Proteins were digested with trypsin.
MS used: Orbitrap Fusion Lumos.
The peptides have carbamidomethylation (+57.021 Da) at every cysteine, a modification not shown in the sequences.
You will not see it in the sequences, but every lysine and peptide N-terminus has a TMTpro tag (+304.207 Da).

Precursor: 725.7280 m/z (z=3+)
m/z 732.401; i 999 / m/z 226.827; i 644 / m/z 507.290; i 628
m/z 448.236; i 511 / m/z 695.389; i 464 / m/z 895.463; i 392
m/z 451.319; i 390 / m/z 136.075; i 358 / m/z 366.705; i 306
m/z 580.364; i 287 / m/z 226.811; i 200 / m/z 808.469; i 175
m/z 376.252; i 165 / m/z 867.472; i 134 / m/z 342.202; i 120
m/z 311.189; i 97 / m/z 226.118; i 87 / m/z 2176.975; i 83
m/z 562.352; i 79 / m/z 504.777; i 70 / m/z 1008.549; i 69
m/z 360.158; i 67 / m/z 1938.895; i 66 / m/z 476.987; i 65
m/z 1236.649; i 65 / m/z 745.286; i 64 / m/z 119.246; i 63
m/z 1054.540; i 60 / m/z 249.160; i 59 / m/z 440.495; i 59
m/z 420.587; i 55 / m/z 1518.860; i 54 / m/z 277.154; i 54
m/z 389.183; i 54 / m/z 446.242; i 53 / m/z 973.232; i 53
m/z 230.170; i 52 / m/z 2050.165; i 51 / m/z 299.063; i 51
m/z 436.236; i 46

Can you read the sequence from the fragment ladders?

The uncharged mass of the precursor at m/z 725.7280 (3+) is 2174.162 Da.

y series read C-terminus first; origin at water plus a proton (19.018):
y1 451.319: +432.301 = K(+304.21)
y2 580.364: +129.045 = E
y3 695.389: +115.025 = D
y4 808.469: +113.080 = L/I
y6 1054.540: +246.071 = a gap, perhaps D + M
MH+ minus the last y ion: 1120.63 = a stretch of undetermined residues

b series read N-terminus first; origin at a proton (1.007):
b1 376.252: +375.245 = A with the terminal +304.21
b2 507.290: +131.038 = M
b4 732.401: +225.111 = a gap, perhaps P + Q
b5 895.463: +163.062 = Y
b6 1008.549: +113.086 = L/I
b8 1236.649: +228.100 = a gap, perhaps D + L/I, or E + V, or M + P, or N + N

Between the cleavages of b 1008.549 and y 1054.540, by the precursor mass: 113.09 = L/I
Between the cleavages of b 1236.649 and y 1054.540, by the precursor mass: 115.01 = D
Between the cleavages of b 1236.649 and y 808.469, by the precursor mass: 131.06 = M

Sequence with mass gaps: AM[225.111 Da]YLLDMLDEK. L is written for L/I.

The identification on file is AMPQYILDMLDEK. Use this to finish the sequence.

Gap 225.111 -> PQ (225.111)
Its calculated mass is 2174.161 Da, and the precursor gives 2174.162.

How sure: 0.99
Fragment annotation:
b4+ 732.401
b2+ 507.290
y3+ 695.389
b5+ 895.463
y1+ 451.319
Imm-Y 136.075
y2+ 580.364
y4+ 808.469
b1+ 376.252
a5+ 867.472
internal-ILD 342.202
internal-PQ 226.118
y2-H2O+ 562.352
b6+ 1008.549
internal-LDM 360.158
b8+ 1236.649
y6+ 1054.540
internal-YI-CO 249.160
internal-YI 277.154
internal-PQY 389.183